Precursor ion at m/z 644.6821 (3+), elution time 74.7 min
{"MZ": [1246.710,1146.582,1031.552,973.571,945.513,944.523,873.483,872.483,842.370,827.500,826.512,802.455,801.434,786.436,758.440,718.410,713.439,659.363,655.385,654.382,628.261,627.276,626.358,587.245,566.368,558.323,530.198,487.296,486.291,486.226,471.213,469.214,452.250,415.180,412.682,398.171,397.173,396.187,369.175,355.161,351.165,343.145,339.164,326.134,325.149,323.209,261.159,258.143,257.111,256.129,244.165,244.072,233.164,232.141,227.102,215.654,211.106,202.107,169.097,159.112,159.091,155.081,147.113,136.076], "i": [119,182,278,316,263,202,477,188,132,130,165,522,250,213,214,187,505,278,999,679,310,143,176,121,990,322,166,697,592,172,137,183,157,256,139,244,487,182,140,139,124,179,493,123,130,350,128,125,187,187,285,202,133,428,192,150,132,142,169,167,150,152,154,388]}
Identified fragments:
ion	m/z
y1	147.113
y2	244.165
y5	566.368
y6	713.439
y7	826.512
y8	973.571
y8 2+	487.296
y11	1246.710
y14 2+	786.436
b5	587.245
b2-H2O	244.072
b3-H2O	343.145
b8-H2O	842.370
int. PPK	323.209
ID: C(+57.02)TVPEVSSVFIFPPKPK
Conf.: near certain, 99%
Modifications: carbamidomethylation on C1 | Molecular formula: C91H142N20O24S | Calculated mass: 1931.0227 Da | Bonds covered: 9 of 16 | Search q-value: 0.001 | Measured neutral mass: 1931.024 Da | Specificity: one end was not made by the enzyme | Order not shown by the fragments: C1-V3, P4-E5, S7-V9, P13-K15

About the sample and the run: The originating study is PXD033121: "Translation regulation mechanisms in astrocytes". Sample from Mus musculus. enzyme=trypsin. Acquisition details: instrument Q Exactive HF, fragmentation HCD.